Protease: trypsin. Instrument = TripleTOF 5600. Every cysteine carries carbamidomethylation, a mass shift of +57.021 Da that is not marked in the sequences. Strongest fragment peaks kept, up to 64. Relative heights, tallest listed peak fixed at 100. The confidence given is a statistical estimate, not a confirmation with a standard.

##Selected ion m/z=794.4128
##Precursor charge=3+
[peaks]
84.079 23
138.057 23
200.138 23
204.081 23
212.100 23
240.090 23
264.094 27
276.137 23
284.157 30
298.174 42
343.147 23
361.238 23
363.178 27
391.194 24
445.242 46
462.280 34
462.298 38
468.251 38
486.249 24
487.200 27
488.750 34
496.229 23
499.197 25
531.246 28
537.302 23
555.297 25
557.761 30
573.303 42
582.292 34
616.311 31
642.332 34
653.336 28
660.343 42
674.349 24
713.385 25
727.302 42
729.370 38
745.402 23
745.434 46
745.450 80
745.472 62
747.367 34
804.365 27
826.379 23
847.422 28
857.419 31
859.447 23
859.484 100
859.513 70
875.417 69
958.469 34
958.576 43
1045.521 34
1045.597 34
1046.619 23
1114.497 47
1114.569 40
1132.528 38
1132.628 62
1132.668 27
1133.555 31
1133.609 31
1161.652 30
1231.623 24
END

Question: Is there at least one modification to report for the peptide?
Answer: None to report.

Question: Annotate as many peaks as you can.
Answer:
361.238 y3
462.298 y4
745.450 y7
859.484 y8
958.576 y9
1045.597 y10
1132.628 y11
298.174 b3
445.242 b4
573.303 b5
660.343 b6
747.367 b7
875.417 b8
745.402 y15-NH3^2
555.297 b5-H2O
642.332 b6-H2O
729.370 b7-H2O
857.419 b8-H2O
958.469 b9-H2O
1132.528 b11-H2O

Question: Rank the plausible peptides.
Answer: TPVFQSSQTSSVSSVNPSVTTIK
How sure: very high

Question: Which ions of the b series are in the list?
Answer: b3, b4, b5, b6, b7 and b8.